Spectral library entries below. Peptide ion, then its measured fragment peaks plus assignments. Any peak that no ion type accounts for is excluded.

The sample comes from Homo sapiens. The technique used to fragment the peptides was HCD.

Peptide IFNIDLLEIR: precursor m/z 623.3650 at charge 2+
120.081 | 37% "immonium F"
175.119 | 10% "y1"
200.140 | 13% "internal-NI-CO"
227.175 | 1% "internal-LL"
228.134 | 3% "internal-NI"
229.118 | 1% "internal-ID"
233.165 | 59% "a2"
261.160 | 32% "b2"
262.118 | 16% "internal-FN"
288.204 | 22% "y2"
342.202 | 2% "internal-IDL"
343.161 | 3% "internal-NID"
375.202 | 30% "b3"
417.245 | 10% "y3"
456.244 | 2% "internal-NIDL"
471.247 | 2% "internal-DLLE"
490.231 | 2% "internal-FNID"
530.331 | 15% "y4"
586.284 | 2% "b5-NH3"
614.857 | 2% "prec-NH3(2+)"
643.415 | 42% "y5"
758.441 | 85% "y6"
871.528 | 33% "y7"
968.542 | 12% "y8-NH3"
985.568 | 100% "y8"
1115.613 | 7% "y9-NH3"
1132.634 | 27% "y9"
Chance of being right: 0.99

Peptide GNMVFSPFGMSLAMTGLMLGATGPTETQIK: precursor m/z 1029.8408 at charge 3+
120.082 | 4% "immonium F"
129.103 | 3% "y1-H2O"
130.087 | 7% "y1-NH3"
147.113 | 10% "y1"
155.046 | 4% "b2-NH3"
172.072 | 18% "b2"
217.136 | 5% "internal-PF-CO"
230.115 | 5% "internal-TQ"
245.131 | 3% "internal-PF"
260.198 | 9% "y2"
272.162 | 3% "internal-SLA"
275.119 | 4% "a3"
286.086 | 4% "b3-NH3"
302.152 | 6% "internal-PFG"
303.113 | 31% "b3"
343.201 | 3% "internal-TQI"
370.248 | 4% "y3-H2O"
371.231 | 3% "y3-NH3"
373.189 | 4% "internal-MLGA"
374.186 | 10% "a4"
385.153 | 7% "b4-NH3"
388.257 | 6% "y3"
402.182 | 16% "b4"
489.305 | 32% "y4"
521.256 | 4% "a5"
532.225 | 9% "b5-NH3"
549.251 | 12% "b5"
619.258 | 11% "b6-NH3"
636.283 | 12% "b6"
670.343 | 3% "internal-PTETQI"
816.449 | 55% "y7"
855.461 | 3% "y8-H2O"
873.471 | 100% "y8"
974.519 | 29% "y9"
1027.547 | 3% "y10-H2O"
1045.557 | 15% "y10"
1068.466 | 4% "b10"
1084.566 | 7% "y11-H2O"
1102.578 | 41% "y11"
1215.664 | 8% "y12"
Chance of being right: 0.99

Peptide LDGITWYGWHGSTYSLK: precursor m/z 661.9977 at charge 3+
110.073 | 15% "immonium H"
129.104 | 29% "y1-H2O"
130.087 | 19% "y1-NH3"
136.077 | 35% "immonium Y"
143.119 | 32% "internal-GI-CO"
147.114 | 31% "y1"
159.093 | 33% "immonium W"
171.114 | 18% "internal-GI"
187.146 | 10% "internal-IT-CO"
201.125 | 54% "a2"
215.141 | 9% "internal-IT"
229.120 | 60% "b2"
258.146 | 9% "a3"
260.142 | 46% "internal-TW-CO"
260.198 | 16% "y2"
268.130 | 8% "b3-H2O"
272.162 | 13% "internal-GIT"
286.142 | 100% "b3"
288.136 | 47% "internal-TW"
347.232 | 18% "y3"
387.190 | 14% "internal-DGIT"
407.174 | 8% "internal-WYG"
446.734 | 18% "y8(2+)"
508.223 | 8% "internal-TWYG"
568.285 | 26% "y10(2+)"
611.340 | 9% "y5"
649.817 | 75% "y11(2+)"
698.377 | 9% "y6"
734.343 | 11% "y12-NH3(2+)"
742.858 | 43% "y12(2+)"
755.400 | 71% "y7"
784.378 | 13% "y13-H2O(2+)"
793.381 | 90% "y13(2+)"
878.437 | 37% "y15(2+)"
892.459 | 71% "y8"
935.950 | 22% "y16(2+)"
1078.540 | 19% "y9"
1135.562 | 70% "y10"
1298.628 | 58% "y11"
1484.704 | 9% "y12"
Chance of being right: 0.99

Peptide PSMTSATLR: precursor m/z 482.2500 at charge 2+
157.098 | 23% "a2"
167.082 | 11% "b2-H2O"
175.119 | 8% "y1"
185.093 | 28% "b2"
233.095 | 2% "internal-MT"
271.176 | 1% "y2-NH3"
288.203 | 1% "y2"
298.123 | 7% "b3-H2O"
316.134 | 4% "b3"
372.226 | 2% "y3-NH3"
389.250 | 2% "y3"
399.170 | 2% "b4-H2O"
417.180 | 2% "b4"
460.290 | 8% "y4"
473.244 | 5% "prec-H2O(2+)"
547.322 | 23% "y5"
630.357 | 2% "y6-H2O"
648.370 | 50% "y6"
761.400 | 4% "y7-H2O"
779.410 | 56% "y7"
848.434 | 9% "y8-H2O"
866.442 | 100% "y8"
Chance of being right: 0.99